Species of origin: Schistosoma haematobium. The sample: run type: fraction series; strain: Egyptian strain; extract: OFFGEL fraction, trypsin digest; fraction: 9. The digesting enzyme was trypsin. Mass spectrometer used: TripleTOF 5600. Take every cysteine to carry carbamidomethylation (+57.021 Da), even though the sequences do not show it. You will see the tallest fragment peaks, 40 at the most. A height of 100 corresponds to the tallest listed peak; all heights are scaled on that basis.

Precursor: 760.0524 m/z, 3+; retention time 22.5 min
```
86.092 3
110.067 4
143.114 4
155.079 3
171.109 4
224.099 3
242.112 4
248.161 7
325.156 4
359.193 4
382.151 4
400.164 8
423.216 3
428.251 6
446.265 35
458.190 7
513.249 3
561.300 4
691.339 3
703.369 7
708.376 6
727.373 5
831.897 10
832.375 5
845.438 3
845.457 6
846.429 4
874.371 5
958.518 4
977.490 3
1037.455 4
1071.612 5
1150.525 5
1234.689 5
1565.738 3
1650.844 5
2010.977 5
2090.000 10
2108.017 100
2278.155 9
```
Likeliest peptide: VAPGSTDNSSQYLIHFDPTTK
Est. probability: 0.99
Not ruled out: n/a
PTMs: none
Formula: C100H152N26O35
Precursor mass error: +19.3 ppm
Share of listed intensity explained: 74%
Bonds covered: 12 of 20
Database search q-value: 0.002
Precursor neutral mass: 2277.135 Da
Matched peaks: a2 143.114, b2 171.109, y2 248.161, int. HFD 400.164, y7^2 423.216, y4-H2O 428.251, y4 446.265, int. PGSTD 458.190, int. IHFD 513.249, y5 561.300, y6-NH3 691.339, y6 708.376, y7 845.438, y8 958.518, y17^2 977.490, y9 1071.612, y10 1234.689, y14 1650.844, y18 2010.977, y19-H2O 2090.000, y19 2108.017, precursor 2278.155